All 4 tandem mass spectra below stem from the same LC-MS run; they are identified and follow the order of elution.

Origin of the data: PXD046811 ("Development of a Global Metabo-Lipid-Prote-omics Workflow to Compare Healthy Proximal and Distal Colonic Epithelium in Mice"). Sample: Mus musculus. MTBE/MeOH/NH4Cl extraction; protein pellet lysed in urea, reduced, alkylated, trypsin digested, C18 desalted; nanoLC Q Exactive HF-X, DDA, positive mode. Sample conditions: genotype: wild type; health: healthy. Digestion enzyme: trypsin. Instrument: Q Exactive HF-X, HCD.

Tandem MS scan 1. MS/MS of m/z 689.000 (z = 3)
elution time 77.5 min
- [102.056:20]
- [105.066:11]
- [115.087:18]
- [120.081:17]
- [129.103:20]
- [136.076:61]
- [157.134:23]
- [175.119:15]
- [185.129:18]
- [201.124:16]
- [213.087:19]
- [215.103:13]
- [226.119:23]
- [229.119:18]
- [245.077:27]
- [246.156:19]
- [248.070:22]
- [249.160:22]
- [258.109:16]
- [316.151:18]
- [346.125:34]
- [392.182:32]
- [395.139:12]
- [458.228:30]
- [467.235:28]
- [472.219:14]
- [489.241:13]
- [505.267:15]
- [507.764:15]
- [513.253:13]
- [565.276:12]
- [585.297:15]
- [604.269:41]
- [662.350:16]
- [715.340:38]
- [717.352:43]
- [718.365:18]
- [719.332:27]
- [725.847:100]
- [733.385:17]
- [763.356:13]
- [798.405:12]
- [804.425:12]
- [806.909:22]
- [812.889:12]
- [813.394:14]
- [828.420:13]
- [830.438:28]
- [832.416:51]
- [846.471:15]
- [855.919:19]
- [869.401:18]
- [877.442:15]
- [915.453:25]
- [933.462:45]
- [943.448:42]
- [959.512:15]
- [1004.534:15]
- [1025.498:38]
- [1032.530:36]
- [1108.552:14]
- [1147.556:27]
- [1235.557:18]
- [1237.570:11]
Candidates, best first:
#1 RAEDGSVIDYELIDQDAR (high)
Modified residues: none | Residues the ladder does not order: R1-D4, G5-V7, Y10-E11, Q15-D16
Peak labels:
- [102.056:20] <imm. E>
- [105.066:11] <unassigned>
- [115.087:18] <unassigned>
- [120.081:17] <unassigned>
- [129.103:20] <unassigned>
- [136.076:61] <imm. Y>
- [157.134:23] <unassigned>
- [175.119:15] <y1>
- [185.129:18] <unassigned>
- [201.124:16] <unassigned>
- [213.087:19] <unassigned>
- [215.103:13] <unassigned>
- [226.119:23] <unassigned>
- [229.119:18] <unassigned>
- [245.077:27] <unassigned>
- [246.156:19] <y2>
- [248.070:22] <unassigned>
- [249.160:22] <unassigned>
- [258.109:16] <unassigned>
- [316.151:18] <unassigned>
- [346.125:34] <unassigned>
- [392.182:32] <internal-IDY>
- [395.139:12] <unassigned>
- [458.228:30] <unassigned>
- [467.235:28] <unassigned>
- [472.219:14] <b4>
- [489.241:13] <y4>
- [505.267:15] <unassigned>
- [507.764:15] <unassigned>
- [513.253:13] <unassigned>
- [565.276:12] <unassigned>
- [585.297:15] <unassigned>
- [604.269:41] <y5>
- [662.350:16] <unassigned>
- [715.340:38] <b7>
- [717.352:43] <y6>
- [718.365:18] <unassigned>
- [719.332:27] <unassigned>
- [725.847:100] <unassigned>
- [733.385:17] <unassigned>
- [763.356:13] <unassigned>
- [798.405:12] <unassigned>
- [804.425:12] <unassigned>
- [806.909:22] <unassigned>
- [812.889:12] <unassigned>
- [813.394:14] <unassigned>
- [828.420:13] <b8>
- [830.438:28] <y7>
- [832.416:51] <unassigned>
- [846.471:15] <unassigned>
- [855.919:19] <unassigned>
- [869.401:18] <unassigned>
- [877.442:15] <unassigned>
- [915.453:25] <a9>
- [933.462:45] <unassigned>
- [943.448:42] <b9>
- [959.512:15] <unassigned>
- [1004.534:15] <unassigned>
- [1025.498:38] <unassigned>
- [1032.530:36] <unassigned>
- [1108.552:14] <unassigned>
- [1147.556:27] <unassigned>
- [1235.557:18] <b11>
- [1237.570:11] <y10>

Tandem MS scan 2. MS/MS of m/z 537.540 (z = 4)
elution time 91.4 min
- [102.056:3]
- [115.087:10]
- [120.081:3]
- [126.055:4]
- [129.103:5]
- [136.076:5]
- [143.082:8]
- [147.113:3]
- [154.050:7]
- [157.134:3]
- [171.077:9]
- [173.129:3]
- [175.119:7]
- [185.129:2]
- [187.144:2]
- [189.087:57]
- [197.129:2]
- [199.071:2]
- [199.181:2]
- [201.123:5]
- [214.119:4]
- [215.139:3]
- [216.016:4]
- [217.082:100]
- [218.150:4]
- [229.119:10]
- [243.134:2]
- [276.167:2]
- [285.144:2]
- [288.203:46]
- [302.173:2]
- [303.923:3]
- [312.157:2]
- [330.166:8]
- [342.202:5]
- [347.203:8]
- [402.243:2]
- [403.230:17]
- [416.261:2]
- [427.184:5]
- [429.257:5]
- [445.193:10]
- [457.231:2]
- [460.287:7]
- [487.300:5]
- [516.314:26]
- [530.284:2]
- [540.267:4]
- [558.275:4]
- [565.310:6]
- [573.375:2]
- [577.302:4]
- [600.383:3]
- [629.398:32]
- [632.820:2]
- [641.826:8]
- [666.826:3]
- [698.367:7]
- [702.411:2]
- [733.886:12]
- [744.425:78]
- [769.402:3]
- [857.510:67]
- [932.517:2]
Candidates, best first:
#1 KAMEGAGTDEKTLIEILATR (fairly high)
Modified residues: none | Residues the ladder does not order: K1-L13
Peak labels:
- [102.056:3] <imm. E>
- [115.087:10] <unassigned>
- [120.081:3] <unassigned>
- [126.055:4] <unassigned>
- [129.103:5] <unassigned>
- [136.076:5] <unassigned>
- [143.082:8] <unassigned>
- [147.113:3] <unassigned>
- [154.050:7] <unassigned>
- [157.134:3] <unassigned>
- [171.077:9] <unassigned>
- [173.129:3] <unassigned>
- [175.119:7] <y1>
- [185.129:2] <unassigned>
- [187.144:2] <unassigned>
- [189.087:57] <unassigned>
- [197.129:2] <unassigned>
- [199.071:2] <unassigned>
- [199.181:2] <unassigned>
- [201.123:5] <unassigned>
- [214.119:4] <unassigned>
- [215.139:3] <unassigned>
- [216.016:4] <unassigned>
- [217.082:100] <unassigned>
- [218.150:4] <unassigned>
- [229.119:10] <unassigned>
- [243.134:2] <unassigned>
- [276.167:2] <y2>
- [285.144:2] <unassigned>
- [288.203:46] <unassigned>
- [302.173:2] <unassigned>
- [303.923:3] <unassigned>
- [312.157:2] <unassigned>
- [330.166:8] <unassigned>
- [342.202:5] <unassigned>
- [347.203:8] <y3>
- [402.243:2] <unassigned>
- [403.230:17] <unassigned>
- [416.261:2] <unassigned>
- [427.184:5] <unassigned>
- [429.257:5] <unassigned>
- [445.193:10] <unassigned>
- [457.231:2] <unassigned>
- [460.287:7] <y4>
- [487.300:5] <unassigned>
- [516.314:26] <unassigned>
- [530.284:2] <unassigned>
- [540.267:4] <unassigned>
- [558.275:4] <unassigned>
- [565.310:6] <unassigned>
- [573.375:2] <y5>
- [577.302:4] <unassigned>
- [600.383:3] <unassigned>
- [629.398:32] <unassigned>
- [632.820:2] <unassigned>
- [641.826:8] <unassigned>
- [666.826:3] <b13^2>
- [698.367:7] <unassigned>
- [702.411:2] <y6>
- [733.886:12] <unassigned>
- [744.425:78] <unassigned>
- [769.402:3] <unassigned>
- [857.510:67] <unassigned>
- [932.517:2] <unassigned>
Looks chimeric with: SELDLLDIR/2 at m/z 537.30, with b2 217.082, y2 288.203, b3 330.166, y3 403.230, b4 445.193, y4 516.314, b5 558.275, y5 629.398, y6 744.425, y7 857.510

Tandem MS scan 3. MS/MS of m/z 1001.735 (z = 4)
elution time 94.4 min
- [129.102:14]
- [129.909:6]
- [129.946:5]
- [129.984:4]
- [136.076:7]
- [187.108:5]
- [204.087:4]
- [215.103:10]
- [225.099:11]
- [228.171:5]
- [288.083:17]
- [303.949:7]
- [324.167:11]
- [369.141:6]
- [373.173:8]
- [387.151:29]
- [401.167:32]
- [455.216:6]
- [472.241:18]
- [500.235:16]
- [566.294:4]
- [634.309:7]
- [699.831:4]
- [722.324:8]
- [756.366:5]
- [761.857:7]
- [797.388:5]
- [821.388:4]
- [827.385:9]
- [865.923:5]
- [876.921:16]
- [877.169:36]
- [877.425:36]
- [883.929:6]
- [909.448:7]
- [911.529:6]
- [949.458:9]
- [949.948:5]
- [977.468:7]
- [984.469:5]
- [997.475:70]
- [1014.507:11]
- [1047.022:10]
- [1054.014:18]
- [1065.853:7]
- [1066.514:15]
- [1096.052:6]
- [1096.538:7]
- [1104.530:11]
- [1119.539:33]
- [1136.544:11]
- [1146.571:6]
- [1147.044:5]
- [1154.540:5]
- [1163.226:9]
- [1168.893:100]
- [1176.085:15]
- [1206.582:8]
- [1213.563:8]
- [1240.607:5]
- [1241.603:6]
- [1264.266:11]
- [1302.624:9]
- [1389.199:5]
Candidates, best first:
#1 VDGDLPPDSRLENNMLMLPSVRPEDAGTYVC(cam)TATNR (fairly high)
Modified residues: carbamidomethylation on C31 | Residues the ladder does not order: V1-D2, G3-D4, P7-D8, S9-N14, P19-D25, A26-T28, C31-R36
Peak labels:
- [129.102:14] <unassigned>
- [129.909:6] <unassigned>
- [129.946:5] <unassigned>
- [129.984:4] <unassigned>
- [136.076:7] <imm. Y>
- [187.108:5] <a2>
- [204.087:4] <unassigned>
- [215.103:10] <b2>
- [225.099:11] <unassigned>
- [228.171:5] <unassigned>
- [288.083:17] <internal-DGD>
- [303.949:7] <unassigned>
- [324.167:11] <unassigned>
- [369.141:6] <b4-H2O>
- [373.173:8] <unassigned>
- [387.151:29] <b4>
- [401.167:32] <internal-DGDL>
- [455.216:6] <unassigned>
- [472.241:18] <a5>
- [500.235:16] <b5>
- [566.294:4] <unassigned>
- [634.309:7] <unassigned>
- [699.831:4] <unassigned>
- [722.324:8] <y6>
- [756.366:5] <unassigned>
- [761.857:7] <b14^2>
- [797.388:5] <unassigned>
- [821.388:4] <y7>
- [827.385:9] <b15^2>
- [865.923:5] <unassigned>
- [876.921:16] <unassigned>
- [877.169:36] <unassigned>
- [877.425:36] <unassigned>
- [883.929:6] <b16^2>
- [909.448:7] <unassigned>
- [911.529:6] <unassigned>
- [949.458:9] <b17^2>
- [949.948:5] <unassigned>
- [977.468:7] <unassigned>
- [984.469:5] <y8>
- [997.475:70] <y18^2>
- [1014.507:11] <unassigned>
- [1047.022:10] <unassigned>
- [1054.014:18] <y19^2>
- [1065.853:7] <y28^3>
- [1066.514:15] <unassigned>
- [1096.052:6] <unassigned>
- [1096.538:7] <unassigned>
- [1104.530:11] <unassigned>
- [1119.539:33] <y20^2>
- [1136.544:11] <y30^3>
- [1146.571:6] <unassigned>
- [1147.044:5] <unassigned>
- [1154.540:5] <unassigned>
- [1163.226:9] <unassigned>
- [1168.893:100] <y31^3>
- [1176.085:15] <y21^2>
- [1206.582:8] <y32^3>
- [1213.563:8] <y11>
- [1240.607:5] <unassigned>
- [1241.603:6] <y22^2>
- [1264.266:11] <unassigned>
- [1302.624:9] <unassigned>
- [1389.199:5] <unassigned>

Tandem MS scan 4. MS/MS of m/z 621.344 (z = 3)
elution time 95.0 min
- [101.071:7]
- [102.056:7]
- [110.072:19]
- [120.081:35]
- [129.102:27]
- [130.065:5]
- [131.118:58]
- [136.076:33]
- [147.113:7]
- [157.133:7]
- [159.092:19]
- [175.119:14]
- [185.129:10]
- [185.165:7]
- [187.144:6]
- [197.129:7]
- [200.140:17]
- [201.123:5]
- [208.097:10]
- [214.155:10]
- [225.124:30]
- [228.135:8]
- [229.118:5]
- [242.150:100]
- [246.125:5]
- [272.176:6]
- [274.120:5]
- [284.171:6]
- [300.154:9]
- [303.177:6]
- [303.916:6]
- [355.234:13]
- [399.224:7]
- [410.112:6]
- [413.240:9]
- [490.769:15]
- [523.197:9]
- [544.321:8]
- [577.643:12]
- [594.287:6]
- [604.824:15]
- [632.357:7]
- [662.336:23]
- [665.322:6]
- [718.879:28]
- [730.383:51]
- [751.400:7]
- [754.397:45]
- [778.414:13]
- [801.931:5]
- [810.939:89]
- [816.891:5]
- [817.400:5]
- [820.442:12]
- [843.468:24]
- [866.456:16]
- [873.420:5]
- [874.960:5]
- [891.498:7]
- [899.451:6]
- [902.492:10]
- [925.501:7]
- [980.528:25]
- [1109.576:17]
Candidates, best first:
#1 LQLALDVEHLGEQIQR (high)
Modified residues: none | Residues the ladder does not order: L1-Q2, G11-E12, Q13-I14
Peak labels:
- [101.071:7] <imm. Q>
- [102.056:7] <imm. E>
- [110.072:19] <imm. H>
- [120.081:35] <unassigned>
- [129.102:27] <unassigned>
- [130.065:5] <unassigned>
- [131.118:58] <unassigned>
- [136.076:33] <unassigned>
- [147.113:7] <unassigned>
- [157.133:7] <internal-LA-CO>
- [159.092:19] <unassigned>
- [175.119:14] <y1>
- [185.129:10] <internal-LA>
- [185.165:7] <unassigned>
- [187.144:6] <unassigned>
- [197.129:7] <unassigned>
- [200.140:17] <unassigned>
- [201.123:5] <internal-LD-CO>
- [208.097:10] <unassigned>
- [214.155:10] <a2>
- [225.124:30] <b2-NH3>
- [228.135:8] <unassigned>
- [229.118:5] <internal-LD>
- [242.150:100] <b2>
- [246.125:5] <unassigned>
- [272.176:6] <unassigned>
- [274.120:5] <unassigned>
- [284.171:6] <unassigned>
- [300.154:9] <internal-ALD>
- [303.177:6] <y2>
- [303.916:6] <unassigned>
- [355.234:13] <b3>
- [399.224:7] <internal-ALDV>
- [410.112:6] <unassigned>
- [413.240:9] <internal-LALD>
- [490.769:15] <y8^2>
- [523.197:9] <unassigned>
- [544.321:8] <y4>
- [577.643:12] <unassigned>
- [594.287:6] <unassigned>
- [604.824:15] <y10^2>
- [632.357:7] <unassigned>
- [662.336:23] <y11^2>
- [665.322:6] <unassigned>
- [718.879:28] <y12^2>
- [730.383:51] <y6>
- [751.400:7] <unassigned>
- [754.397:45] <y13^2>
- [778.414:13] <unassigned>
- [801.931:5] <y14-H2O^2>
- [810.939:89] <y14^2>
- [816.891:5] <unassigned>
- [817.400:5] <unassigned>
- [820.442:12] <unassigned>
- [843.468:24] <y7>
- [866.456:16] <y15-NH3^2>
- [873.420:5] <unassigned>
- [874.960:5] <unassigned>
- [891.498:7] <unassigned>
- [899.451:6] <unassigned>
- [902.492:10] <unassigned>
- [925.501:7] <unassigned>
- [980.528:25] <y8>
- [1109.576:17] <y9>